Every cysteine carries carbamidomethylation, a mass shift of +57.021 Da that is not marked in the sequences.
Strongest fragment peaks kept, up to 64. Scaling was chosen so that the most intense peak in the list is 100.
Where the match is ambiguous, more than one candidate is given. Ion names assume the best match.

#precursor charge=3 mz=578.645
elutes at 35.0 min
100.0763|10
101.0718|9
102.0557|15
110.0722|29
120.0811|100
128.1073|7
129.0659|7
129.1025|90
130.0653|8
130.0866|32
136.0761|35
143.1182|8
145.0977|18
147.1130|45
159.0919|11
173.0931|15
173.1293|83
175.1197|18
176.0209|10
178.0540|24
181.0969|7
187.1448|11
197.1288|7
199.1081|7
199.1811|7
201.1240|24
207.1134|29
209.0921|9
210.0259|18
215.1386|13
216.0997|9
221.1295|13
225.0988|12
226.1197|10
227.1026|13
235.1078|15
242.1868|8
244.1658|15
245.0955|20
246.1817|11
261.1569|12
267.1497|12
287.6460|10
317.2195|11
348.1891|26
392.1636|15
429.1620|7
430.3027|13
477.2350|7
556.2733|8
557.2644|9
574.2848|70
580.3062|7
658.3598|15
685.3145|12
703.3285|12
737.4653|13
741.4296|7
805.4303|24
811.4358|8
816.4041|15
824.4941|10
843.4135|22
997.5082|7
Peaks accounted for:
102.0557 Imm-E
120.0811 Imm-F
129.1025 y1-H2O
130.0866 y1-NH3
145.0977 a2
147.1130 y1
173.0931 b2
261.1569 y2
287.6460 y5++
348.1891 y3
392.1636 PM[Oxidation]F internal
477.2350 y4
556.2733 y5-H2O
574.2848 y5
658.3598 b6
685.3145 y6-H2O
703.3285 y6
741.4296 b7-CH4SO
805.4303 b7
Peptide: ATLKPM[Oxidation]FLLEPESNK
Estimated probability: 99%
Also possible: n/a
Formula: C78H128N18O24S
Calculated mass: 1732.9070 Da
Intensity explained: 45%
Neutral mass: 1732.913 Da
Order taken from the database: A1-T2, L3-M6

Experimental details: The sample is from Homo sapiens. Recorded for this sample: material: ejaculated spermatozoa. Proteins were digested with trypsin. Peptide fragmentation: HCD.